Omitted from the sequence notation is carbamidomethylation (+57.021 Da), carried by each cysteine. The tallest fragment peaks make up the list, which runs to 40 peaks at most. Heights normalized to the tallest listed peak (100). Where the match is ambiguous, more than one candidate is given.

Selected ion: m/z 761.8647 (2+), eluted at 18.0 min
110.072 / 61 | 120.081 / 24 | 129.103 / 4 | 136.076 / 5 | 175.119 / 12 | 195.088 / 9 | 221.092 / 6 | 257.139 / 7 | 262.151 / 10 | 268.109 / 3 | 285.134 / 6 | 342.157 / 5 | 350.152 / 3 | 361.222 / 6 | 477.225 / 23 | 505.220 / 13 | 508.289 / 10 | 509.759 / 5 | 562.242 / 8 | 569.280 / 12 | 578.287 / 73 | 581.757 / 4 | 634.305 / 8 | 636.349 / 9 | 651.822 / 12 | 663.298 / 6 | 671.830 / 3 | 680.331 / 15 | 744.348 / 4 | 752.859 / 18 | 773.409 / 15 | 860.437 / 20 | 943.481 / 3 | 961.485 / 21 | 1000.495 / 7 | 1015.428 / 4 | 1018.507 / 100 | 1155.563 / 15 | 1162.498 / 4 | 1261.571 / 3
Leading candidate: YGFHGTSHQFVSR
Certainty: 0.99
Modifications: none; Monoisotopic mass: 1521.7113 Da; Precursor mass error: +2.3 ppm; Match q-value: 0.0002; Protein match: Acetate kinase (ackA, B0M9X0); Protein positions: 178-190; Taxon: Anaerostipes caccae; Neutral mass: 1521.715 Da; Order taken from the database: none
Annotated peaks: 175.119 [y1] | 262.151 [y2] | 361.222 [y3] | 508.289 [y4] | 636.349 [y5] | 773.409 [y6] | 860.437 [y7] | 961.485 [y8] | 1018.507 [y9] | 509.759 [y9²⁺] | 1155.563 [y10] | 578.287 [y10²⁺] | 651.822 [y11²⁺] | 680.331 [y12²⁺] | 221.092 [b2] | 505.220 [b4] | 562.242 [b5] | 1162.498 [b10] | 581.757 [b10²⁺] | 1261.571 [b11] | 943.481 [y8-H2O] | 1000.495 [y9-H2O] | 569.280 [y10-H2O²⁺] | 350.152 [b3-H2O] | 477.225 [a4] | 752.859 [parent-H2O²⁺] | 195.088 [internal-HG] | 257.139 [internal-FH-CO] | 285.134 [internal-FH] | 342.157 [internal-GFH] | 110.072 [imm H] | 120.081 [imm F] | 136.076 [imm Y]

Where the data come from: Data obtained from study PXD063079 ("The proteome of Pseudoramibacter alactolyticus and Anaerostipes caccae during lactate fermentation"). The study covers Anaerostipes caccae and Pseudoramibacter alactolyticus. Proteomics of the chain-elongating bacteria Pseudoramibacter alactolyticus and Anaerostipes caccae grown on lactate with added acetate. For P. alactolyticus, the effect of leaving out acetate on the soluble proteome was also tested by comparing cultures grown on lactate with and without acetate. Mid-exponential cell pellets lysed by bead beating in deoxycholate/B-PER, TCA precipitation, reduction/alkylation, trypsin digestion, C18 tip cleanup; label-free nanoLC-MS/MS on Q Exactive, C18, positive mode, Top10 DDA. Recorded for this sample: material: cells; time: mid-exponential phase. Protease used: trypsin. Peptides were fragmented with HCD and the spectra were recorded on Q Exactive.